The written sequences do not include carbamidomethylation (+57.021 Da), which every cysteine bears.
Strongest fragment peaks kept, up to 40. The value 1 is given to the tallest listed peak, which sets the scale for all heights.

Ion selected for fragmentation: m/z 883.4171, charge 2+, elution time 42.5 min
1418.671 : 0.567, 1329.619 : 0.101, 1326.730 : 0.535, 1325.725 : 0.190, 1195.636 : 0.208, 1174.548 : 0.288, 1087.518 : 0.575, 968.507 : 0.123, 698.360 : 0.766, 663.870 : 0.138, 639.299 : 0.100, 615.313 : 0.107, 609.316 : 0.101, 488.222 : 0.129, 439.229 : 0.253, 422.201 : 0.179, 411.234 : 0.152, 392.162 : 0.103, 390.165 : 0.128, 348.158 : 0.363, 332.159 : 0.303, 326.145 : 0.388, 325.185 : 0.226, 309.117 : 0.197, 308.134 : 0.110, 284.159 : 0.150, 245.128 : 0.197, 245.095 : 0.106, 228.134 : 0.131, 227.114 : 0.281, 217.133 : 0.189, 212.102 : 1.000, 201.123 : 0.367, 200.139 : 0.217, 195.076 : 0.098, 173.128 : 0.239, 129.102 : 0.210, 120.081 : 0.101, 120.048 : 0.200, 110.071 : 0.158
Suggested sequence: SLM[Oxidation]PFSPYEPLNFHA
Est. probability: 99%
Error: +0.9 ppm | Share of listed intensity explained: 50% | Species: Homo sapiens | Precursor neutral mass: 1764.820 Da | Order taken from the database: S1-L2, P4-F5, P7-E9, P10-L11, N12-F13, H14-A15
Fragment matches: y2 227.114, y4 488.222, y6 698.360, y9 1087.518, y10 1174.548, y12 1418.671, b2 201.123, b3 348.158, b3-CH4SO 284.159, b6-CH4SO 615.313, a2 173.128, int(PLN) 325.185, int(PFS) 332.159, int(PYE) 390.165, int(M[Oxidation]PF) 392.162, int(PLNFH) 609.316, H immonium 110.071, F immonium 120.081

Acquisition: organism=Homo sapiens. Recorded for this sample: material: urine; clinical group: healthy; extract: protein fraction (ultrafiltration retentate, digested); fraction: fraction 3-5; method: LC-MS/MS, Q Exactive. Fragmentation technique: HCD.